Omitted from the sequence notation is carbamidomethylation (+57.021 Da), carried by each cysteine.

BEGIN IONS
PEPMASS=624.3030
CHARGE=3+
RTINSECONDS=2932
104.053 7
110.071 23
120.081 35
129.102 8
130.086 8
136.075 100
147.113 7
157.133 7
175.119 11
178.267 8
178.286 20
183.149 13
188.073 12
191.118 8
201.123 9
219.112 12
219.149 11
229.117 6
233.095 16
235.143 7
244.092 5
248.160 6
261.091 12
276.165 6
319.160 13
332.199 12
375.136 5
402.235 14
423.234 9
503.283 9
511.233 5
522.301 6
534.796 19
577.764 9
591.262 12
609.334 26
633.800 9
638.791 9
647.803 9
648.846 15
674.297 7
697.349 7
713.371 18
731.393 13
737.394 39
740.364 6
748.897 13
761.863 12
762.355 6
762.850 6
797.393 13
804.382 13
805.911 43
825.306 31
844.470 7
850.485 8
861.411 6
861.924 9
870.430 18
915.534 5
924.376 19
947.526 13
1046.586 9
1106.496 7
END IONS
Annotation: Imm-M = 104.053, Imm-F = 120.081, y1 = 175.119, a2 = 233.095, internal EN = 244.092, b2 = 261.091, y2 = 276.165, b3 = 375.136, y3 = 423.234, y4 = 522.301, y5 = 609.334, y11^2 = 648.846, y12^2 = 713.371, y6 = 737.394, y13-NH3^2 = 740.364, y13^2 = 748.897, y14-NH3^2 = 797.393, y14^2 = 805.911, b7 = 825.306, y7 = 850.485, y15-NH3^2 = 861.924, y15^2 = 870.430, b8 = 924.376, y8 = 947.526, y9 = 1046.586
Possible identities:
1) MENAELDVPIQSVFTR with a sodium ion in place of a proton (+21.982 Da); the site is not settled (confidence 90%)
Taxon: Homo sapiens

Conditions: The sample was obtained from Homo sapiens. Conditions of this sample: material: conditioned medium; strain: leader subpopulation. The digestion used trypsin. MS2 spectra: HCD, acquired on Thermo Orbitrap Fusion Lumos Tribrid.